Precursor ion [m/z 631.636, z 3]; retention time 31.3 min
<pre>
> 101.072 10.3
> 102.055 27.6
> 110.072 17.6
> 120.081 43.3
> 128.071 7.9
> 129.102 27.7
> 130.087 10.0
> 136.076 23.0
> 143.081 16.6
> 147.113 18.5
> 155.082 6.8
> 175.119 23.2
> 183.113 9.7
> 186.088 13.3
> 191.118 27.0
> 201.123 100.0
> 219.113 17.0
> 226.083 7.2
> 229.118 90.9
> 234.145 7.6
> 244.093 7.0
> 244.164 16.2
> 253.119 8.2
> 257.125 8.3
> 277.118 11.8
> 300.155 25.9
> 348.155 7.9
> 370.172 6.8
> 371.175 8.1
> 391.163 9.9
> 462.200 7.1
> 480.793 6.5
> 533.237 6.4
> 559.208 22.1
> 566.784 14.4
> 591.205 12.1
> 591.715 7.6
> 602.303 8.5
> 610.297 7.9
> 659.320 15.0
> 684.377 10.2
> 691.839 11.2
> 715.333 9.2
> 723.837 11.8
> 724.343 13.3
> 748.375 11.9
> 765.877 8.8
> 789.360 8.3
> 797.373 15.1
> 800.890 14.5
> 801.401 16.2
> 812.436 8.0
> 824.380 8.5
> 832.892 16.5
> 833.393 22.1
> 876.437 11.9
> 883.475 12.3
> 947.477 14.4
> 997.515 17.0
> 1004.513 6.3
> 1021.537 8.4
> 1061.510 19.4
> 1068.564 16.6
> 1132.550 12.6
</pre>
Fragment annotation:
101.072: immonium Q
102.055: immonium E
120.081: immonium F
129.102: y1-H2O
130.087: y1-NH3
143.081: int(AA)
147.113: y1
186.088: int(NA)
191.118: int(AF-CO)
201.123: a2
219.113: int(AF)
226.083: int(EN-H2O)
229.118: b2
244.093: int(EN)
244.164: y2
257.125: int(NAA)
277.118: int(FE)
300.155: b3
348.155: int(EAF)
391.163: int(FEN)
462.200: int(AFEN)
566.784: y10++
602.303: y11++
610.297: prec-CH4SO+++
659.320: y12++
684.377: y6-CH4SO
691.839: y13-CH4SO++
715.333: y13-NH3++
723.837: y13++
724.343: y13++ isotope
748.375: y6
797.373: y14++
800.890: y15-CH4SO++
812.436: y7-CH4SO
824.380: y15-NH3++
832.892: y15++
833.393: y15++ isotope
876.437: y7
883.475: y8-CH4SO
947.477: y8
997.515: y9-CH4SO
1061.510: y9
1132.550: y10
Proposed peptide: VEAFENAANAQNSM(+15.99)RPK
Estimated probability: 99%
Modifications: oxidation on M14
Molecular formula: C78H125N25O28S
Calculated monoisotopic mass: 1891.8847 Da
Share of listed intensity explained: 77%
Backbone bonds with an ion: 12 of 16
Protein: RE52507p (Incenp, Q8IGP7)
Protein positions: 474-490
Organism: Drosophila melanogaster
Order not shown by the fragments: V1-E2, N12-R15

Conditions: The sample was taken from Drosophila melanogaster. enzyme=trypsin. MS/MS on Q Exactive, fragmentation by HCD.